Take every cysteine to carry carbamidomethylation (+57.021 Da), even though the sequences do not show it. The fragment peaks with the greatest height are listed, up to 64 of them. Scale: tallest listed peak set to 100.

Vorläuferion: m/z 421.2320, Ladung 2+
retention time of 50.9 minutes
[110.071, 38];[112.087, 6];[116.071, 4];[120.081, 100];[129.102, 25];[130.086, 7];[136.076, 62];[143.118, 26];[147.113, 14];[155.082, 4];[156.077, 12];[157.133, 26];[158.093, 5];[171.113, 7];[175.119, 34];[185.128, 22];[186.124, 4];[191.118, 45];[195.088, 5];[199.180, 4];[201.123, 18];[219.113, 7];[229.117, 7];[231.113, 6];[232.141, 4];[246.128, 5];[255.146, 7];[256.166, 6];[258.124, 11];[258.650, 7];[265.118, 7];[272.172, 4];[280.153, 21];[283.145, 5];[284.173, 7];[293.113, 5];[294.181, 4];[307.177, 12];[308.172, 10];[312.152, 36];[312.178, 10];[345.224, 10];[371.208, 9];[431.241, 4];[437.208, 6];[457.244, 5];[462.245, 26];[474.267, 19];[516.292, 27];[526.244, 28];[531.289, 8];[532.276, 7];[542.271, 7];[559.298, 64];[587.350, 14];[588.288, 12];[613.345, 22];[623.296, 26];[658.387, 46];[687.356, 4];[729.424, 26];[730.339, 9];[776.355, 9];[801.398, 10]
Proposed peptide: VEPPFPR
Reliability: 85%
Elemental formula: C40H60N10O10 | Calculated mass: 840.4494 Da | Error: +0.1 ppm | Matched intensity: 24% | Backbone bonds with an ion: 4 of 6 | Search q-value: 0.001
What each peak is: 175.119 y1 +R | 272.172 y2 +P | 516.292 y4 +PF | 258.650 y4(2+) | 613.345 y5 +P | 307.177 y5(2+) | 229.117 b2 +VE | 158.093 y1-NH3 | 255.146 y2-NH3 | 201.123 a2 | 112.087 imm(R-NH3) | 120.081 imm(F)

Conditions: Protein digestion was performed with trypsin. Which instrument and fragmentation? Orbitrap Exploris 480 and HCD.